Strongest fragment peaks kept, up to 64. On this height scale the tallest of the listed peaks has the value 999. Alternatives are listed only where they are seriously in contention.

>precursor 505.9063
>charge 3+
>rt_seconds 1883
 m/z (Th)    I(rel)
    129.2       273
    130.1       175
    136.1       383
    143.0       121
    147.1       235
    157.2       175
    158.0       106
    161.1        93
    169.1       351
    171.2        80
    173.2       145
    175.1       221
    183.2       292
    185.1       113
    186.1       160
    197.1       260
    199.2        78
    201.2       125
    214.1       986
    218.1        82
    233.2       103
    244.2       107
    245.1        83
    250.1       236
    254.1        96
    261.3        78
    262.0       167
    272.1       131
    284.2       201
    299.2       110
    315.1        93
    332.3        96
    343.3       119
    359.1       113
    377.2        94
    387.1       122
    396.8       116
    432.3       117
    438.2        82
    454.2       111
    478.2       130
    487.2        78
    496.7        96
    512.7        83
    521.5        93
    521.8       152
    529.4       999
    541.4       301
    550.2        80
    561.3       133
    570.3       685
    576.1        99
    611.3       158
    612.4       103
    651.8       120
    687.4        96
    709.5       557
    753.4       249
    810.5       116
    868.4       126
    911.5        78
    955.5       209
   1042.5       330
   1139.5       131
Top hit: VNYPSSDSHPASVR, very strong
Modified residues: none; Chemical formula: C64H98N20O23; Calculated mass: 1514.7114 Da; Precursor mass error: -9.4 ppm; Bonds covered: 9 of 13; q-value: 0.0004; Neutral mass: 1514.697 Da; Residues the ladder does not order: V1-N2, S8-H9, A11-V13
Matched peaks: 136.1 (Imm-Y), 157.2 (y1-H2O), 175.1 (y1), 186.1 (a2), 197.1 (b2-NH3), 214.1 (b2), 377.2 (b3 or y7++), 432.3 (y4), 478.2 (y9++), 521.8 (y10++), 529.4 (y5), 561.3 (b5), 570.3 (y11++), 651.8 (y12++), 753.4 (y7), 868.4 (y8), 955.5 (y9), 1042.5 (y10), 1139.5 (y11)

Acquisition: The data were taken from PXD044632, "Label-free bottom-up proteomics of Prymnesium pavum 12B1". Source species: Prymnesium parvum. The proteins were cleaved with trypsin. Acquisition: HCD on Orbitrap Fusion. Expect fragment mass errors of up to 0.5 m/z.